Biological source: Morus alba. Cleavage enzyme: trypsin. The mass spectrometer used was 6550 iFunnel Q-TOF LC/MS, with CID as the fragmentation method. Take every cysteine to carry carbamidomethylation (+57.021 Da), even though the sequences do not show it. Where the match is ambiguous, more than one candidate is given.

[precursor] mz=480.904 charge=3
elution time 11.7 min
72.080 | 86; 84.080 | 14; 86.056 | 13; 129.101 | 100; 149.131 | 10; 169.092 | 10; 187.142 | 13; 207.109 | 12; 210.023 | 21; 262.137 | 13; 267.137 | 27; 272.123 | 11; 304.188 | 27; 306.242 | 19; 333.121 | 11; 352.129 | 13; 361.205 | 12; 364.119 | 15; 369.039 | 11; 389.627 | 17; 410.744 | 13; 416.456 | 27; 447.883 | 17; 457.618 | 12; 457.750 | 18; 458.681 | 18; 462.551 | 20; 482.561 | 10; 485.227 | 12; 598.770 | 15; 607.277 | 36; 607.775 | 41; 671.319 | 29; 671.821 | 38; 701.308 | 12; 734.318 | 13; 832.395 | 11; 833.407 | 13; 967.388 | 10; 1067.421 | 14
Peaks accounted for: y2 +DK at 262.137 | y3 +V at 361.205 | y8 at 832.395 | y9++ +H at 485.227 | y11++ +DE at 607.277 | y12++ +K at 671.319 | b9 at 967.388 | y1-H2O at 129.101 | V immonium at 72.080 | K-NH3 immonium at 84.080 | y11++ 13C at 607.775 | y12++ 13C at 671.821
Top hit: VKDEHGDGELVDK [99%]
PTMs: none
Chemical formula: C60H97N17O24
Monoisotopic mass: 1439.6892 Da
Explained intensity: 48%
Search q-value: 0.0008
Protein: 6-phosphogluconate dehydrogenase, decarboxylating (L484_012090, W9S0V2)
Order not fixed by the main ion series: D3-E4, G6-E9, D12-K13